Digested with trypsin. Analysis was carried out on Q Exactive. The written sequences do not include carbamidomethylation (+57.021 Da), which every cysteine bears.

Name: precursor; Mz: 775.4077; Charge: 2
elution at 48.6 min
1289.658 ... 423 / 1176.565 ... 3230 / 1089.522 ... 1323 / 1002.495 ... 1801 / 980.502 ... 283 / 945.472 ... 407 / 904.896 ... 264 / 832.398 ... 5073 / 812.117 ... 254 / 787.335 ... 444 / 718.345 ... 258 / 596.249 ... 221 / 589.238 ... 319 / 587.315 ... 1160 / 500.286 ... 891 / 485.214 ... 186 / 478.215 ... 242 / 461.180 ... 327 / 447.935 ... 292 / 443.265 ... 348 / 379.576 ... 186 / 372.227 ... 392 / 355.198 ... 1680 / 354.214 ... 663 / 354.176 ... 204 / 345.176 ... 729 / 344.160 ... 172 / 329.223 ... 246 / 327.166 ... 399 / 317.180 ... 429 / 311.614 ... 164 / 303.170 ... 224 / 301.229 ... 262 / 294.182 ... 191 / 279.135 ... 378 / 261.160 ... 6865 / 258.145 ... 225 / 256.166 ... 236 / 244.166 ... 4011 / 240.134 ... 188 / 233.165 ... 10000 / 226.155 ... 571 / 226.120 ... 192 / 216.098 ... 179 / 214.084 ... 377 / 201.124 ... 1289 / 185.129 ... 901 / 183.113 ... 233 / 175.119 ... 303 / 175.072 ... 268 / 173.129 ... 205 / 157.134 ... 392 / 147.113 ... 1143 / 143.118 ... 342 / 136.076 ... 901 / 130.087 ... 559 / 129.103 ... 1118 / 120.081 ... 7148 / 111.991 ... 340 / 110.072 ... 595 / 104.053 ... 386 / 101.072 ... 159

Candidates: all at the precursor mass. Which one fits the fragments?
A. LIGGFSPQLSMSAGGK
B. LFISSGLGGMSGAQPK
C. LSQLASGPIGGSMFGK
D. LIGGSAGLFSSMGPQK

B fits best.

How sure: 99%
Fragment assignments: 101.072 immonium Q, 104.053 immonium M, 120.081 immonium F, 129.103 y1-H2O, 130.087 y1-NH3, 147.113 y1, 173.129 int. IS-CO, 175.072 int. SS, 183.113 int. IS-H2O, 201.124 int. IS, 216.098 int. SGA, 226.120 int. QP, 226.155 y2-H2O, 233.165 a2, 240.134 int. SGL-H2O, 244.166 y2, 258.145 int. SGL, 261.160 b2, 345.176 int. ISSG, 354.176 int. GAQP, 354.214 y3-H2O, 355.198 y3-NH3, 372.227 y3, 443.265 y4, 500.286 y5, 587.315 y6, 718.345 y7, 832.398 y9, 945.472 y10, 1002.495 y11, 1089.522 y12, 1176.565 y13, 1289.658 y14